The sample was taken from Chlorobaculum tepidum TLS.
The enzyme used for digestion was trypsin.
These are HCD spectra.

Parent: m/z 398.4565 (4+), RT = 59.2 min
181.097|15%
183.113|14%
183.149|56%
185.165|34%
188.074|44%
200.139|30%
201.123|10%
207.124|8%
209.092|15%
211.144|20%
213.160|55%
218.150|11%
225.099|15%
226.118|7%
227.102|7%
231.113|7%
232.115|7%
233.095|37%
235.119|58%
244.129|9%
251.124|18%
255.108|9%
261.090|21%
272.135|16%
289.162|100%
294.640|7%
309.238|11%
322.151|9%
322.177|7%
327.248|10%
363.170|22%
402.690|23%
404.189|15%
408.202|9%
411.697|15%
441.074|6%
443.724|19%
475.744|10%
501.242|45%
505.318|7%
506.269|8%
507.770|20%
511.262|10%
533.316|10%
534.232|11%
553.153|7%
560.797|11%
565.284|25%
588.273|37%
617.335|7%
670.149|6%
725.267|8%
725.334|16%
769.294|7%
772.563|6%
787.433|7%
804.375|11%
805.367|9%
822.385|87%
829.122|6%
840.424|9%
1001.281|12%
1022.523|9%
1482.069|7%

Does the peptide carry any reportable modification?
No reportable modification.

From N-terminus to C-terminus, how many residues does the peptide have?
14 residues.

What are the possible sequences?
MEPIVAKPHSPDNR (high)

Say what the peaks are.
y2 (289.16), y3 (404.19), y4 (501.24), y4++ (251.12), y5 (588.27), y5++ (294.64), y6 (725.33), y6++ (363.17), y7 (822.39), y7++ (411.70), y8++ (475.74), y9++ (511.26), y10++ (560.80), y11++ (617.34), b2 (261.09), y2-NH3 (272.14), y7-H2O (804.38), y7-H2O++ (402.69), a2 (233.10), internal PI-CO (183.15), internal IV-CO (185.17), internal AK (200.14), internal PH-CO (207.12), internal EP-H2O (209.09), internal PI (211.14), internal IV (213.16), internal HS (225.10), internal EP (227.10), internal PH (235.12), internal PHS (322.15), internal PHSPD (534.23)

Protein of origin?
3-isopropylmalate dehydratase, large subunit, putative (CT0614, Q8KER8), residues 273 to 286.

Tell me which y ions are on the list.
y2, y3, y4, y5, y6, y7, y8, y9, y10 and y11.